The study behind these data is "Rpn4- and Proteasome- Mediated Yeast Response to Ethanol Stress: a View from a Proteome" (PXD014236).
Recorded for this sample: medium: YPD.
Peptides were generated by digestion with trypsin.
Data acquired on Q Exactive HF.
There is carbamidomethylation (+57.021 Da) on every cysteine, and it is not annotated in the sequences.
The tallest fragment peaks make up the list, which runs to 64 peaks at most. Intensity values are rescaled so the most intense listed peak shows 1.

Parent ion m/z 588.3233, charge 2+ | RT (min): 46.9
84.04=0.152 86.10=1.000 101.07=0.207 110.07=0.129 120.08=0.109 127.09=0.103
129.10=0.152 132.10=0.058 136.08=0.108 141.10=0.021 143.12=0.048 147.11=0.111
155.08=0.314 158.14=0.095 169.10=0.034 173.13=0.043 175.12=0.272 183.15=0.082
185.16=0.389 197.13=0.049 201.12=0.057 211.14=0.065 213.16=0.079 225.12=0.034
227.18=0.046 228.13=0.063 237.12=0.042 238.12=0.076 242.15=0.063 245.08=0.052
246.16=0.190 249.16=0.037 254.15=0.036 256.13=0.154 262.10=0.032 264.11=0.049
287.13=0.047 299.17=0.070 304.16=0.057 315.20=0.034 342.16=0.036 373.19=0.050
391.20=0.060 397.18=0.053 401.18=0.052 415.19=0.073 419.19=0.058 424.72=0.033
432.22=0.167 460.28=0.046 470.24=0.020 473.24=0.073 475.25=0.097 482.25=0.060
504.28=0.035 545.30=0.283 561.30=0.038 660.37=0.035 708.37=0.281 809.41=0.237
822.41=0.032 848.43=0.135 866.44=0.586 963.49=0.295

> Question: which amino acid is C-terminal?
R, that is, arginine.

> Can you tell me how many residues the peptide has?
The peptide is 10 residues long.

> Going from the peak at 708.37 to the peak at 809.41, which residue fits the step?
Gap: 101.04 | Match: threonine (T) | Residue mass: 101.05

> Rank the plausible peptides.
IVPGTYIQER
Certainty: very strong

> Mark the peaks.
ion	m/z
Imm-E-H2O	84.04
Imm-L/I	86.10
Imm-Q	101.07
internal PG-CO	127.09
Imm-Y	136.08
internal PG	155.08
y1	175.12
a2	185.16
internal VP	197.13
b2	213.16
internal PGT-H2O	238.12
internal IQ	242.15
internal VPG	254.15
internal PGT	256.13
y2-NH3	287.13
y2	304.16
y3-NH3	415.19
internal PGTY	419.19
y7-H2O++	424.72
y3	432.22
y8-H2O++	473.24
y8++	482.25
y4	545.30
y5	708.37
y6	809.41
y7-H2O	848.43
y7	866.44
y8	963.49

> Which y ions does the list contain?
y1, y2, y3, y4, y5, y6, y7 and y8.

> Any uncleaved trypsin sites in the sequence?
None were missed.

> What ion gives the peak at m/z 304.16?
m/z 304.16 is identified as y2, representing the last 2 residues (ER), charge 1+.

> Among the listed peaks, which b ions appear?
b2.